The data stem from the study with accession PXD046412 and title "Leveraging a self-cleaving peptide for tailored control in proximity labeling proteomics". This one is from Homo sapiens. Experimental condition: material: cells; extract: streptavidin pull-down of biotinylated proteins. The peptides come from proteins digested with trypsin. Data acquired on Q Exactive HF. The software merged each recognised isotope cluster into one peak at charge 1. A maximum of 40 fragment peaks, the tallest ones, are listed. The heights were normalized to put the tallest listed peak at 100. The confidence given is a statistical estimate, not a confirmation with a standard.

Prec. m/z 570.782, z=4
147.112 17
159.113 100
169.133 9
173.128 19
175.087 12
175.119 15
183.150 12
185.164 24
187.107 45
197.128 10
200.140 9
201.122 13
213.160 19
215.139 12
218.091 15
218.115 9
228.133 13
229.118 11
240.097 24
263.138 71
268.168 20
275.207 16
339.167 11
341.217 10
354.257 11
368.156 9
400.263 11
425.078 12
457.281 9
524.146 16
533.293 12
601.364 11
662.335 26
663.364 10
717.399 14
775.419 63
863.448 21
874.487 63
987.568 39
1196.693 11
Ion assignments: 147.112 y_1 +K, 275.207 y_2 +K, 533.293 y_4 +EE, 662.335 y_5 +E, 775.419 y_6 +I, 874.487 y_7 +V, 987.568 y_8 +I, 187.107 b_2 +SV, 1196.693 y_10-H2O, 663.364 y_11-NH3++, 268.168 b_3-H2O, 159.113 a_2, 185.164 internal VI-CO, 200.140 internal QV-CO, 201.122 internal VE-CO, 213.160 internal VI, 228.133 internal QV, 229.118 internal VE, 341.217 internal QVI, 425.078 internal C(+119.00)SD, 524.146 internal VC(+119.00)SD
Assignment: SVVC(+119.00)SDVEQQVIVIEEEKK (35%); none of these (65%)